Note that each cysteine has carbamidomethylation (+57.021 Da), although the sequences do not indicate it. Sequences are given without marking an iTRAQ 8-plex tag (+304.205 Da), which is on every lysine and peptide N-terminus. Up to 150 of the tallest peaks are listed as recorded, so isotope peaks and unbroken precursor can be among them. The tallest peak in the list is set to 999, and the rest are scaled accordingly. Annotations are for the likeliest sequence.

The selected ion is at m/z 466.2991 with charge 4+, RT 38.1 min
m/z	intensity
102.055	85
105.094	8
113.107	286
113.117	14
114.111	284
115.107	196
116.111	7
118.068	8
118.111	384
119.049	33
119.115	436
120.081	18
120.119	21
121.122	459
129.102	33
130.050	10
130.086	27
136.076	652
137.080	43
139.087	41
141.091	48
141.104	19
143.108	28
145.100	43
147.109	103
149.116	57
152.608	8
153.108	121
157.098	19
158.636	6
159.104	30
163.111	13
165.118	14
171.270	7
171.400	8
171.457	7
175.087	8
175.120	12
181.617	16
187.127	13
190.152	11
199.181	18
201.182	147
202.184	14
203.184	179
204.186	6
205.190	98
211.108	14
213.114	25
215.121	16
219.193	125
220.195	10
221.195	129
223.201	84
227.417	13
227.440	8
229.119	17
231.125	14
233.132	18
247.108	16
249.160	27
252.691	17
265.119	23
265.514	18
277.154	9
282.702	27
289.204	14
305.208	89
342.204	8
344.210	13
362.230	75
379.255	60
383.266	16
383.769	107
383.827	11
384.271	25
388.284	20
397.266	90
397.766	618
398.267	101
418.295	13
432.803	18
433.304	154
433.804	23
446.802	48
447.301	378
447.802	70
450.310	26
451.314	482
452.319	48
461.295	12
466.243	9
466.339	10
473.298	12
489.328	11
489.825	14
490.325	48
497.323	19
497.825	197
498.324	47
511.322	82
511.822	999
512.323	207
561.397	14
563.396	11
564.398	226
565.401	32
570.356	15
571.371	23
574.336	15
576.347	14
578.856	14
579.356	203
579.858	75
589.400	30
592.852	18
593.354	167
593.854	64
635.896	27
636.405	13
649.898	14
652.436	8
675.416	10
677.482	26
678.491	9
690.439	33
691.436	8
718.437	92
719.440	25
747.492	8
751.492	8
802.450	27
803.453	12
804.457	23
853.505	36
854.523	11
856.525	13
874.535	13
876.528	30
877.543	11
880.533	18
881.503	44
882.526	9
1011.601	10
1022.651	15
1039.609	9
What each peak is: 451.314 y1, 564.398 y2, 282.702 y2++, 677.482 y3, 362.230 b1, 397.766 b2++, 447.301 b3++, 511.822 b4++, 593.354 b5++, 649.898 b6++, 433.304 y1-H2O, 249.160 int(YL-CO), 277.154 int(YL), 102.055 imm(E), 136.076 imm(Y), 305.208 tag ion, 113.107 reporter, 113.117 reporter, 114.111 reporter, 115.107 reporter, 116.111 reporter, 118.111 reporter, 119.115 reporter, 120.119 reporter, 121.122 reporter, 137.080 imm(Y) iso1, 398.267 b2++ iso1, 447.802 b3++ iso1, 452.319 y1 iso1, 512.323 b4++ iso1, 565.401 y2 iso1, 593.854 b5++ iso1, 678.491 y3 iso1
Sequence: GKVEYLLK 99%
Modifications: only the fixed ones
Molecular formula: C66[13C]21H148N19[15N]3O21
Calculated mass: 1861.1805 Da
Precursor mass error: -7.1 ppm
Cleavages seen: 7 of 7
Neutral mass: 1861.167 Da

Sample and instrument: The sample material stems from Capra hircus. Sample details: strain: Anhui white goat; material: ovary; itraq mix: prepubertal and pubertal ovaries. Digestion: trypsin. MS/MS acquired on Q Exactive HF.